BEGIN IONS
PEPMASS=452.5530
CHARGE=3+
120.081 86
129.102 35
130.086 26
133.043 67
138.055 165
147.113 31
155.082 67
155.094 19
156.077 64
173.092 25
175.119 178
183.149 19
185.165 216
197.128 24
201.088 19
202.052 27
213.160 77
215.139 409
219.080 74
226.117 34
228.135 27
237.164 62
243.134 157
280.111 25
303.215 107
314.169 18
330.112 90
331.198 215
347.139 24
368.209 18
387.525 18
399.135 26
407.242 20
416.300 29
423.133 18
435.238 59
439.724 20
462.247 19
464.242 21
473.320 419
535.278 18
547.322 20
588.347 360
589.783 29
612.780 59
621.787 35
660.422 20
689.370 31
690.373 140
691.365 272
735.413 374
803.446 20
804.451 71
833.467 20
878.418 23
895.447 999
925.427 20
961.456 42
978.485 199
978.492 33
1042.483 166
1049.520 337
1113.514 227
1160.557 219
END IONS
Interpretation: LEAM(ox)C(cam)FDGIKR
How sure: 0.99
Modified residues: oxidation on M4 and carbamidomethylation on C5
Molecular formula: C57H94N16O18S2
Intensity explained: 66%
Bonds covered: 10 of 10
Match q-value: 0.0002
Source protein: Eukaryotic translation initiation factor 4C (LOC118267011, A0A2H1WP48)
Protein's organism: Spodoptera frugiperda
Marked peaks:
120.081	imm(F)
133.043	imm(C(cam))
173.092	int(EA-CO)
175.119	y1
201.088	int(EA)
215.139	a2
219.080	int(AM(ox))
237.164	y4++
243.134	b2
303.215	y2
314.169	b3
368.209	y6++
416.300	y3
423.133	int(C(cam)FD)
473.320	y4
588.347	y5
589.783	y10-CH4SO++
612.780	y10-H2O++
621.787	y10++
735.413	y6
878.418	y7-NH3
895.447	y7
978.485	y8-CH4SO
1042.483	y8
1049.520	y9-CH4SO
1113.514	y9

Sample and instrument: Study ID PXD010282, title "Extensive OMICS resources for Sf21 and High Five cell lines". The study's record names Spodoptera frugiperda and Trichoplusia ni. The sample: strain: High Five; material: cells; extract: tryptic peptides, high pH reversed-phase prefractionated; method: MaxQuant Andromeda peak list, HCD FTMS. Proteolysis: trypsin. Where isotope peaks gave a fragment's charge, it was converted to its singly charged m/z.